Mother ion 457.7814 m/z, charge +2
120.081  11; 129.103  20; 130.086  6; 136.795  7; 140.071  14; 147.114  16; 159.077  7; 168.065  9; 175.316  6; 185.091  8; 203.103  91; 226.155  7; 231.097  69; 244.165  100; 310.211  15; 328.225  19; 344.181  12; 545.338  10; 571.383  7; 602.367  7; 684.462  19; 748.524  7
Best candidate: TELLTIPK
Probability: 0.99
Other contenders: none in contention
Elemental formula: C42H75N9O13; Precursor mass error: -0.2 ppm; Intensity explained: 82%; Backbone bonds with an ion: 4 of 7; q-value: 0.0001; From protein: Long-chain-fatty-acid--CoA ligase (lcfA, P94547); Organism: Bacillus subtilis; Neutral mass: 913.548 Da; Order taken from the database: T1-E2, L4-I6
Identified fragments: y2 at 244.17, a2 at 203.10, b2 at 231.10, y1-H2O at 129.10, y6 at 684.46, int. LLT at 328.23, y1 at 147.11, int. LLT-H2O at 310.21, b3 at 344.18, y2-H2O at 226.16, y5 at 571.38, y1-NH3 at 130.09

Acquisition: The sample comes from Bacillus subtilis subsp. subtilis str. 168. Digestion of the proteins employed trypsin. Spectrometer: Q Exactive.